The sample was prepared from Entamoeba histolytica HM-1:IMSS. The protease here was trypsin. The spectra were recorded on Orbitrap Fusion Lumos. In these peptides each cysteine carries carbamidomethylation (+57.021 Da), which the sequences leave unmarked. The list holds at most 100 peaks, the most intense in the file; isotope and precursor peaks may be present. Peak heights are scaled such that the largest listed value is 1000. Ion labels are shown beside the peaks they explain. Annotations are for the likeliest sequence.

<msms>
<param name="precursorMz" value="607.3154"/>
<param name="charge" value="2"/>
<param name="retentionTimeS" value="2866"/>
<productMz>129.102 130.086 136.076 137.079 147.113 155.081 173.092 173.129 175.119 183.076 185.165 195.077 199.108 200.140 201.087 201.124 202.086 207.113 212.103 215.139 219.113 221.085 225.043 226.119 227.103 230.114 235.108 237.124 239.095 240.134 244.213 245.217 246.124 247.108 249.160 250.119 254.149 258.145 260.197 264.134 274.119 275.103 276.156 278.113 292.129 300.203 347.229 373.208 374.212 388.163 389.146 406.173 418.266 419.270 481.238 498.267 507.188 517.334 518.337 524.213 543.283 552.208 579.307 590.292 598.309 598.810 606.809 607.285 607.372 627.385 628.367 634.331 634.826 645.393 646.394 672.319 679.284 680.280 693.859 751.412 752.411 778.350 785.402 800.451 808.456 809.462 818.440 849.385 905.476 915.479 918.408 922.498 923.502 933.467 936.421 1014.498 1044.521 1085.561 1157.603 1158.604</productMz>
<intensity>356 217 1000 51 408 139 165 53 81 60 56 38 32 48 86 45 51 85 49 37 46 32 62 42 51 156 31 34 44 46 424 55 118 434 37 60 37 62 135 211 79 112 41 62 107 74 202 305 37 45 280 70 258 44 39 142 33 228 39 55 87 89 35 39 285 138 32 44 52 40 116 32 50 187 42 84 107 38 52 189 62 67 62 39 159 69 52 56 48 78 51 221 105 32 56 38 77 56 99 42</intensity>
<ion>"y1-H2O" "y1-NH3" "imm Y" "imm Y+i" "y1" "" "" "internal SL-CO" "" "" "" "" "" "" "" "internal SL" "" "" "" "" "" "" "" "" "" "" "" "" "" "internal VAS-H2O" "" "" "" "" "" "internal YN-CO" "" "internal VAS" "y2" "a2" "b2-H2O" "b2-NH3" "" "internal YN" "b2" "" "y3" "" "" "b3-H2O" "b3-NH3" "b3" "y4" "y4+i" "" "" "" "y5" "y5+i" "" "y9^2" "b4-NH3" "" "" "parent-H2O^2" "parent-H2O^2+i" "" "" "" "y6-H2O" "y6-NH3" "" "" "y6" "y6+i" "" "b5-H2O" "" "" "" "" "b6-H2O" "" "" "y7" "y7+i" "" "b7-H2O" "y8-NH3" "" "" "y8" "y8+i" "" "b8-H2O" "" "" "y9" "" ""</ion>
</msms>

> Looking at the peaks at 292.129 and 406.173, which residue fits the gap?
Here the gap is 114.044, a match for asparagine (N) with its residue mass of 114.043.

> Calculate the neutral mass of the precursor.
1212.616 Da, the result of (m/z minus 1.00728) times 2.

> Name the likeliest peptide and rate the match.
QYNYQVASLK
Est. probability: 99%
Alternatives: none found
Likely interfering peptide: EAAYTQLEDGEKIPEK, charge 3, m/z 607.63; its peaks: 201.087 = b2, 276.156 = y2, 373.208 = y3, 800.451 = y7, 915.479 = y8, 1044.521 = y9, 1157.603 = y10